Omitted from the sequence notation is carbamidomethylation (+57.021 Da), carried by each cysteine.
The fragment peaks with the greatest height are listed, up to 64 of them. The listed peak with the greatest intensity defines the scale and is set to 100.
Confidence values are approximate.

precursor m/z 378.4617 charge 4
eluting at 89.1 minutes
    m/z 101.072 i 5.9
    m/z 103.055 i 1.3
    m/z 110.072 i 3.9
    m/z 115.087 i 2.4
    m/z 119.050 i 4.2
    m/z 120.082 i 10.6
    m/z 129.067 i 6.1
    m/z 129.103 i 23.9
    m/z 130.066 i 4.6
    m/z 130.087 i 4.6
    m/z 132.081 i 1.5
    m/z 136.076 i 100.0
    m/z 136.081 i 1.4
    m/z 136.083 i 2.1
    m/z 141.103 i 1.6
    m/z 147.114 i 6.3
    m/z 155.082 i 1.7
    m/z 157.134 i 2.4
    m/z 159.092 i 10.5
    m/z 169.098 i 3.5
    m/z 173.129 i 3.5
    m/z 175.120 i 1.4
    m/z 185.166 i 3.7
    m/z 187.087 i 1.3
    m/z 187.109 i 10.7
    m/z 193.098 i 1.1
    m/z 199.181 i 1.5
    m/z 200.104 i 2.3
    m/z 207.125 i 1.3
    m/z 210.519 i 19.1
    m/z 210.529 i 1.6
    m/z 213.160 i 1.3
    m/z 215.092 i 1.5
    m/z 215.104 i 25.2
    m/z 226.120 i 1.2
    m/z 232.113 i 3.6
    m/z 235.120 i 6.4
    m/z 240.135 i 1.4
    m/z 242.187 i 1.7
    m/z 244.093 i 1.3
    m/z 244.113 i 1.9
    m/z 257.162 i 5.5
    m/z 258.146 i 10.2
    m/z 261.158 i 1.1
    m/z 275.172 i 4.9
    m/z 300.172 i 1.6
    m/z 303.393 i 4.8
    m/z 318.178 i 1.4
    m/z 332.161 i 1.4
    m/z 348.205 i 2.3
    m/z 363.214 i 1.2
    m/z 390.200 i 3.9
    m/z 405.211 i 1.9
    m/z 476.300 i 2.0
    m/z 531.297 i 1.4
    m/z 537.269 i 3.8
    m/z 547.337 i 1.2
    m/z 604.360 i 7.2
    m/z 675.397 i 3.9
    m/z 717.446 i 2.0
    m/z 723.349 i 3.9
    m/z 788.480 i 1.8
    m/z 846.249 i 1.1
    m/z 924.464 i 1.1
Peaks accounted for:
147.114 → y1
275.172 → y2
390.200 → y3
537.269 → y4
723.349 → y5
129.067 → b2
200.104 → b3
675.397 → b7
788.480 → b8
129.103 → y1-18
130.087 → y1-17
257.162 → y2-18
258.146 → y2-17
261.158 → b6-17^2
101.072 → a2
348.205 → int(PHI)
363.214 → int(KPH)
476.300 → int(LKPH)
110.072 → Imm-H
120.082 → Imm-F
159.092 → Imm-W
Shortlist:
  AGALKPHIWFDQK: 99%
Modified residues: none | Formula: C72H107N19O17 | Calculated monoisotopic mass: 1509.8092 Da | Precursor mass error: +5.6 ppm | Matched intensity: 33% | Backbone bonds with an ion: 8 of 12 | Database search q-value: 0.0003 | Protein match: GH19483p (Dmel\CG9581, Q9W5W7) | Position in protein: 221-233 | Taxon: Drosophila melanogaster | Observed mass: 1509.818 Da

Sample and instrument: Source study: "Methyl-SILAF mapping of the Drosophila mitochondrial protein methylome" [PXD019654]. The sample under study is from Drosophila melanogaster. Peptides were produced with trypsin as the protease. The data were collected using HCD fragmentation.